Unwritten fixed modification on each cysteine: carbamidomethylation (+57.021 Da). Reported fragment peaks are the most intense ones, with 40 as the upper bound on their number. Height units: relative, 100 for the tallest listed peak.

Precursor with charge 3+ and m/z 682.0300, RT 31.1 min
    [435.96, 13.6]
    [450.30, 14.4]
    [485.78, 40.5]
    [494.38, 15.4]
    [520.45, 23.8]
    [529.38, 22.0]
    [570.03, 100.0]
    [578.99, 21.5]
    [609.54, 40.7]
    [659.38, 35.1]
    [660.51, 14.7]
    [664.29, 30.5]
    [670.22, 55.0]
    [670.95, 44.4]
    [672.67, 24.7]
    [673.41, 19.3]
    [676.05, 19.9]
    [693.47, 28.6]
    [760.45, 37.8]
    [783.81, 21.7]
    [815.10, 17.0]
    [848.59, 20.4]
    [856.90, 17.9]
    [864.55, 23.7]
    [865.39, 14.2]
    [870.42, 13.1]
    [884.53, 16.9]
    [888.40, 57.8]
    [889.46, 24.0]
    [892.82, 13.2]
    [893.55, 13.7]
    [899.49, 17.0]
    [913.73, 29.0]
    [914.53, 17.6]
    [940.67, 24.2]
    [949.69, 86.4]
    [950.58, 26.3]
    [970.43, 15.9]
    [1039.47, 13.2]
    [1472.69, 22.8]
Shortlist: {"TVLM(+15.99)NPNIASVQTNEVGIK": "90%"}
Error: +0.6 ppm
Matched intensity: 64%
Bond coverage: 10 of 18
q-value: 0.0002
Source protein: Carbamoyl-phosphate synthase [ammonia], mitochondrial (CPS1, A0A5F5PLR6)
Protein positions: 475-493
Interpreted peaks: 659.38 [y(6)+], 760.45 [y(7)+], 888.40 [y(8)+], 494.38 [y(9)++], 899.49 [b(8)+], 450.30 [b(8)++], 970.43 [b(9)+], 485.78 [b(9)++], 578.99 [b(11)++], 693.47 [b(13)++], 815.10 [b(15)++], 864.55 [b(16)++], 892.82 [b(17)++], 949.69 [b(18)++], 870.42 [y(8)-H2O+], 856.90 [y(16)-H2O++], 913.73 [y(17)-H2O++], 1039.47 [b(10)-H2O+], 520.45 [b(10)-H2O++], 570.03 [b(11)-H2O++], 940.67 [b(18)-H2O++], 676.05 [prec-H2O+++], 660.51 [y(6)+ 13C], 889.46 [y(8)+ 13C]

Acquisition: Material from Equus caballus was analysed. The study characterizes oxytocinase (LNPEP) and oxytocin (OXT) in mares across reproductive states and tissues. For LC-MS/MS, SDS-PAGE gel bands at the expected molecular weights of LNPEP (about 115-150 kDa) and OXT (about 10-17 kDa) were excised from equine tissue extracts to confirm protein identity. For digestion, trypsin was used. These spectra were measured on Orbitrap Fusion. The fragment scans are low resolution (about ±0.5 m/z).